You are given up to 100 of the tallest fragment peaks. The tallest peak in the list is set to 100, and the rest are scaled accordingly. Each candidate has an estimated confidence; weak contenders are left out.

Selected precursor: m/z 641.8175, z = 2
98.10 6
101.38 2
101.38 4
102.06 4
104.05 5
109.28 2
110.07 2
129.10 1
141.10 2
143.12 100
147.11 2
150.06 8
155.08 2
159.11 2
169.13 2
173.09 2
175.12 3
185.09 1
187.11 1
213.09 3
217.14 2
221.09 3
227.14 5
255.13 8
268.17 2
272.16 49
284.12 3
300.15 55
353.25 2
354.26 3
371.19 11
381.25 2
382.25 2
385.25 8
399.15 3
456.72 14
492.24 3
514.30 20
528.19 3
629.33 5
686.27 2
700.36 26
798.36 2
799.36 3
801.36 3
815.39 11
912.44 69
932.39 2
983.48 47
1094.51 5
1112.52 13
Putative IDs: {"[Carbamidomethyl]-LEAPDADELPR": "moderate"}
Precursor neutral mass: 1281.620 Da
Ions assigned: 175.12 (y1) | 385.25 (y3) | 514.30 (y4) | 629.33 (y5) | 700.36 (y6) | 815.39 (y7) | 912.44 (y8) | 456.72 (y8 2+) | 983.48 (y9) | 492.24 (y9 2+) | 1112.52 (y10) | 300.15 (b2) | 371.19 (b3) | 798.36 (y7-NH3) | 1094.51 (y10-H2O) | 143.12 (a1) | 272.16 (a2) | 185.09 (internal PD-CO) | 213.09 (internal PD) | 284.12 (internal APD) | 399.15 (internal PDAD) | 528.19 (internal PDADE) | 102.06 (imm. E)

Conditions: The material is from Mus musculus. Sample details: genotype: wild type. For digestion, trypsin was used. Measured on Q Exactive Plus (HCD).